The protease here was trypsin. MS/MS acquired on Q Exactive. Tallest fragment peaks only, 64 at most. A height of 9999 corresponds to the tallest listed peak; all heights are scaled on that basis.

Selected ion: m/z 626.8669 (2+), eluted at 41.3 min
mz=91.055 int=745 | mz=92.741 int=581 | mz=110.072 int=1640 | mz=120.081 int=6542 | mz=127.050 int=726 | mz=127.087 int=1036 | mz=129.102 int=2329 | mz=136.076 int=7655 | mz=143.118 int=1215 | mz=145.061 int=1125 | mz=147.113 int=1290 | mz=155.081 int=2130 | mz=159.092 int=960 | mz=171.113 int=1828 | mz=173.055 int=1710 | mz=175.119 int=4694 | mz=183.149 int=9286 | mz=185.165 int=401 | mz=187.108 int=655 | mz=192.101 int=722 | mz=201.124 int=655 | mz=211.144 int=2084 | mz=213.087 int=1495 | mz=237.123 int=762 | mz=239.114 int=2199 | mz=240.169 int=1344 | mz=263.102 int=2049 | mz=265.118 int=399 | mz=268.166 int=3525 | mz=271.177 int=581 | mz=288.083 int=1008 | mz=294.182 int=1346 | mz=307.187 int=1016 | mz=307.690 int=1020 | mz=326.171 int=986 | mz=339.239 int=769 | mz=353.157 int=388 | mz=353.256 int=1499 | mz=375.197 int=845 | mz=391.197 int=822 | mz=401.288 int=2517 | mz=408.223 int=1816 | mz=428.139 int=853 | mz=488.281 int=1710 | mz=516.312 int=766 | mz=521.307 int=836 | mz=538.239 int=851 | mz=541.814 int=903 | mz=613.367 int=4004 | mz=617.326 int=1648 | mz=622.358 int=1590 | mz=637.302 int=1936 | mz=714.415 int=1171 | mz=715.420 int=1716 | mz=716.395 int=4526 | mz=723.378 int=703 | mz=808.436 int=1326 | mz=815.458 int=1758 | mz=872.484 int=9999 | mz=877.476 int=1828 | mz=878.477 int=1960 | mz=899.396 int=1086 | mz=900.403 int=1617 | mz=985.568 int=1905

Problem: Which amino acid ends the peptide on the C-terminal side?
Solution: That is arginine (R).

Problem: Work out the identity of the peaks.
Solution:
175.119  y1+
375.197  y3+
488.281  y4+
617.326  y5+
716.395  y6+
815.458  y7+
872.484  y8+
985.568  y9+
541.814  y10++
171.113  b2+
268.166  b3+
143.118  a2+
240.169  a3+

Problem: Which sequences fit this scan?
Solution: LGPIGVVELAER
Assignment confidence: 99%
Not ruled out: -
Probably co-isolated: THNQGVFDVYTPDILR [z=3] - b2+ 239.114, b3+ 353.157, y3+ 401.288, y4+ 516.312, b5+ 538.239, y5+ 613.367, b6+ 637.302, y6+ 714.415, y7+ 877.476, b8+ 899.396